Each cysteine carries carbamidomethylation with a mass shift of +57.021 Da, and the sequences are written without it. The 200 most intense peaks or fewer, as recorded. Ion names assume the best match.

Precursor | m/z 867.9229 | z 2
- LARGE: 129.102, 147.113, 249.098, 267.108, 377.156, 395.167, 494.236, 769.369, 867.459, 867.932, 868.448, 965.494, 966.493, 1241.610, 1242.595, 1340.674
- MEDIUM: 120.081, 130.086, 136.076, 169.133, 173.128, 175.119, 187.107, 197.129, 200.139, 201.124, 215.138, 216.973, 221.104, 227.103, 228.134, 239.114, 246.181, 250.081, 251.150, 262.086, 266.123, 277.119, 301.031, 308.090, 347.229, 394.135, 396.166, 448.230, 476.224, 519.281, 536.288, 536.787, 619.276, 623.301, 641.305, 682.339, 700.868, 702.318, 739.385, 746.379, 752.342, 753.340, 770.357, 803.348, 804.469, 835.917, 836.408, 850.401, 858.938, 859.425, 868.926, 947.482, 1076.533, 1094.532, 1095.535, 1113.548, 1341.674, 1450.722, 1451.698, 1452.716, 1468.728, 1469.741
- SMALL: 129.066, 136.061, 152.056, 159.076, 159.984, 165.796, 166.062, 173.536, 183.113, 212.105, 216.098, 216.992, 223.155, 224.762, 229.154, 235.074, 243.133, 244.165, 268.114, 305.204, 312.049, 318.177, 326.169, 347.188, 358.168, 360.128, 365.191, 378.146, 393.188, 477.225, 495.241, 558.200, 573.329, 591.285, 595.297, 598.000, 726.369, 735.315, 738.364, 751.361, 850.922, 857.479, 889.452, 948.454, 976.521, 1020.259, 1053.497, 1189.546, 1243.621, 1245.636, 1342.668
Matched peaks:
965.494: y9
395.167: b3
267.108: b2
1241.610: y11
377.156: b3-H2O
249.098: b2-H2O
1340.674: y12
129.102: y1-H2O
966.493: y9 isotope
769.369: y7
494.236: b4
147.113: y1
1094.532: y10
476.224: b4-H2O
1451.698: y13-NH3
519.281: y5
1341.674: y12 isotope
136.076: immonium Y
682.339: y6
120.081: immonium F
752.342: b6-H2O
1468.728: y13
1095.535: y10 isotope
641.305: b5
130.086: y1-NH3
266.123: int. HQ
1076.533: y10-H2O
277.119: int. FE
619.276: int. PVSYGD
347.229: y3
228.134: int. QV
239.114: a2
947.482: y9-H2O
200.139: int. QV-CO
169.133: int. PV-CO
1469.741: y13 isotope
227.103: int. EP
201.124: int. TV
187.107: int. VS
173.128: int. TV-CO
753.340: b6-H2O isotope
246.181: y2
1450.722: y13-H2O
197.129: int. PV
751.361: y7-H2O
948.454: b8-H2O
326.169: int. EPV
477.225: b4-H2O isotope
1342.668: y12 2nd isotope
183.113: int. TV-H2O
1053.497: b9
229.154: y2-NH3
495.241: b4 isotope
365.191: int. HQV
268.114: b2 isotope
Call: EHQVFEPVSYGDTVK (confident)
PTMs: none
Elemental formula: C78H115N19O26
Calculated monoisotopic mass: 1733.8261 Da
Precursor mass error: +3.0 ppm
From protein: Si:dkeyp-77h1.4 (si:dkeyp-77h1.4, A0ACD6B6G4)
Precursor neutral mass: 1733.831 Da

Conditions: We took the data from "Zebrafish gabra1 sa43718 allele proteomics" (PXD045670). The sample material stems from Danio rerio. Sample conditions: material: whole brain homogenate. The peptides come from proteins digested with trypsin. The mass spectrometer was Q Exactive.